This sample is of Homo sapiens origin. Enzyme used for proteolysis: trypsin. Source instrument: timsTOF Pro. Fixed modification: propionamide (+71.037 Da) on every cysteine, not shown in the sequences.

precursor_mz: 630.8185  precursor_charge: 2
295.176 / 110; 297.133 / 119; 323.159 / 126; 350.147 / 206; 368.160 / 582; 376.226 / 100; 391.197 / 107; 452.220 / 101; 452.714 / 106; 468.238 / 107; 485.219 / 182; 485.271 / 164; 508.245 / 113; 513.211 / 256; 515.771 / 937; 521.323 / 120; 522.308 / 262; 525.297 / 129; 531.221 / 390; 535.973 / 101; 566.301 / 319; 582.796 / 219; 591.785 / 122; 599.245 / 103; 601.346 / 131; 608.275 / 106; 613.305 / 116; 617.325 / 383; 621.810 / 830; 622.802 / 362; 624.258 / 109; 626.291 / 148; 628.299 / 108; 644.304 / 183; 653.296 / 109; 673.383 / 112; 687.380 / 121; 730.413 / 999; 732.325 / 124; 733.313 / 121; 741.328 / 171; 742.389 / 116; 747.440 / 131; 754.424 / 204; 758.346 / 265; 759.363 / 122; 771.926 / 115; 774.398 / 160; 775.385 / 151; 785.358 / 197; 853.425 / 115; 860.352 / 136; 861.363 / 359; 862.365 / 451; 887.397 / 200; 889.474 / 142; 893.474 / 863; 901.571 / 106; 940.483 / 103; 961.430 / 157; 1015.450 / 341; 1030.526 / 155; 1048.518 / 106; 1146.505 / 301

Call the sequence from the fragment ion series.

Neutral precursor mass: 1259.622 Da, from m/z 630.8185 at charge 2+.

y series | from C-terminus | start H2O + H+ (19.018):
y? 617.325: +598.307 = residues not identified by this step
y? 730.413: +113.088 = L/I
y? 893.474: +163.061 = Y
y? 1030.526: +137.052 = H
Remaining mass between the last y ion and MH+: 230.10 = a gap, perhaps E + T, or M + V

Stepping through the b ions from the N-terminus, beginning from a proton (1.007):
b? 368.160: +367.153 = residues not identified by this step
b? 531.221: +163.061 = Y
b? 644.304: +113.083 = L/I
b? 758.346: +114.042 = N
b? 887.397: +129.051 = E
b? 1015.450: +128.053 = Q
Remaining mass between the last b ion and MH+ - H2O: 227.17 = a gap, perhaps K + V

So far the sequence reads (230.10 Da)HYLNEQ(227.17 Da), with masses in place of the unread parts. I and L are not distinguished.

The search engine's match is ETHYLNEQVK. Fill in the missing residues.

ET accounts for the 230.10 gap (calc. 230.090).
VK accounts for the 227.17 gap (calc. 227.163).
The peptide's calculated mass is 1259.615 Da.

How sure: 0.99
Annotated peaks: 730.413 -> y(6) | 515.771 -> y(8)²⁺ | 893.474 -> y(7) | 621.810 -> precursor-H2O²⁺ | 368.160 -> b(3) | 531.221 -> b(4) | 617.325 -> y(5) | 1015.450 -> b(8) | 566.301 -> y(9)²⁺ | 758.346 -> b(6) | 513.211 -> b(4)-H2O | 350.147 -> b(3)-H2O | 887.397 -> b(7) | 644.304 -> b(5) | 741.328 -> b(6)-NH3 | 485.271 -> y(4)-H2O | 1030.526 -> y(8) | 626.291 -> b(5)-H2O | 391.197 -> int YLN